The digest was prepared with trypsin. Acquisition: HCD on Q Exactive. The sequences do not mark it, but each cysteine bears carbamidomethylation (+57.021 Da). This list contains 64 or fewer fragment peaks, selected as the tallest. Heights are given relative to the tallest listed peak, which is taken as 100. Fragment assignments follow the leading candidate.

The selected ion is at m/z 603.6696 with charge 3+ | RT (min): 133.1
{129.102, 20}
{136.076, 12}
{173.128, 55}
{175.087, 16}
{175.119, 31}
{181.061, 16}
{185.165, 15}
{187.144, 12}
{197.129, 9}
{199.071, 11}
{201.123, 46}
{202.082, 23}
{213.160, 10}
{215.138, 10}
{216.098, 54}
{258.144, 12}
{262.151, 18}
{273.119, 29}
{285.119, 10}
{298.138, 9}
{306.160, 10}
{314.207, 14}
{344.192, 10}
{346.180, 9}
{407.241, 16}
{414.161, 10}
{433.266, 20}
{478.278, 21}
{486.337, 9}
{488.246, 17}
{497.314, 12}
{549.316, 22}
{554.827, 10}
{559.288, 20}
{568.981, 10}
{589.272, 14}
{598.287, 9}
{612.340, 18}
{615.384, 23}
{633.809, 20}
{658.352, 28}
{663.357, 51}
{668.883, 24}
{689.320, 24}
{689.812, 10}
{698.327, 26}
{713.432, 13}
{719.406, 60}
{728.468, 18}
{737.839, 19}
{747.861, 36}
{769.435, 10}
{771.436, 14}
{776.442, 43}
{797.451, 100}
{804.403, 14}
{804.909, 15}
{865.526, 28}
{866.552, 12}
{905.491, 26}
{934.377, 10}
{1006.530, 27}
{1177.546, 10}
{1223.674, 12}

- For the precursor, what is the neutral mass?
  It comes to 1807.987 Da, via (m/z − 1.00728) × 3.

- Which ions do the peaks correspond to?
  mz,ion
175.119,y1
486.337,y4
615.384,y5
728.468,y6
865.526,y7
433.266,y7²⁺
497.314,y8²⁺
554.827,y9²⁺
1223.674,y10
612.340,y10²⁺
668.883,y11²⁺
719.406,y12²⁺
797.451,y14²⁺
216.098,b2
273.119,b3
199.071,b2-NH3
258.144,int. GVT
314.207,int. VTI

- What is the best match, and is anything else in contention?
  SQGVTIDDKHLEVIVR (near certain, 99%)

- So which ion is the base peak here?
  The ion y14²⁺ gives the peak at m/z 797.451; it corresponds to the last 14 residues (GVTIDDKHLEVIVR), charge 2+.

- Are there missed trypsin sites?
  Number missed: 1, directly after K9.

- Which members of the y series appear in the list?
  y1, y4, y5, y6, y7, y8, y9, y10, y11, y12 and y14.

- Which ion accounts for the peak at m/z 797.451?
  m/z 797.451, ion y14²⁺, the last 14 residues (GVTIDDKHLEVIVR), charge 2+.